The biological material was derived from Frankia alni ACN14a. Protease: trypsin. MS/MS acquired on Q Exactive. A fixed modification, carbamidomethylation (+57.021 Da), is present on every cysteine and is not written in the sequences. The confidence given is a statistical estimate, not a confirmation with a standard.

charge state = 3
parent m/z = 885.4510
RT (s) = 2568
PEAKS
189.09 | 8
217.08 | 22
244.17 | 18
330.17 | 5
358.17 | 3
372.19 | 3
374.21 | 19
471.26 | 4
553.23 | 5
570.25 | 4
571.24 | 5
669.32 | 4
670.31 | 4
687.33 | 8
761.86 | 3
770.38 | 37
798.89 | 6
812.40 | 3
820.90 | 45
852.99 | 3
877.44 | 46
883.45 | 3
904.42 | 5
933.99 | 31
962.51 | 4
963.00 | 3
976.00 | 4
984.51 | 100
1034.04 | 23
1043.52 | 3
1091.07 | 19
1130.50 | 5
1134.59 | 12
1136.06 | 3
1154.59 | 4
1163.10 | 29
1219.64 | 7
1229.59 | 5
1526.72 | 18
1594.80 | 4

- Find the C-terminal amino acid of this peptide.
  Arginine (R)

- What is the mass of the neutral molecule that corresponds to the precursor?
  A neutral mass of 2653.331 Da follows from (m/z − 1.00728) × 3.

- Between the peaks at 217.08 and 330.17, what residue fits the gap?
  Peak-to-peak difference 113.09; matches leucine or isoleucine (L/I), residue mass 113.08.

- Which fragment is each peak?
  374.21 y(3); 904.42 y(9); 1130.50 y(11); 770.38 y(15)^2; 820.90 y(16)^2; 877.44 y(17)^2; 933.99 y(18)^2; 984.51 y(19)^2; 1034.04 y(20)^2; 1091.07 y(21)^2; 1134.59 y(22)^2; 1163.10 y(23)^2; 1219.64 y(24)^2; 217.08 b(2); 330.17 b(3); 687.33 b(7); 761.86 y(15)-NH3^2; 812.40 y(16)-NH3^2; 976.00 y(19)-NH3^2; 1154.59 y(23)-NH3^2; 570.25 b(6)-H2O; 571.24 b(6)-NH3; 669.32 b(7)-H2O; 670.31 b(7)-NH3; 883.45 b(9)-H2O; 189.09 a(2); 358.17 int(GSNV); 372.19 int(LGSN)

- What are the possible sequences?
  SELGSNVTLITPGVRPEGSEAADQAR
Confidence: 0.99

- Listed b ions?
  b2, b3 and b7.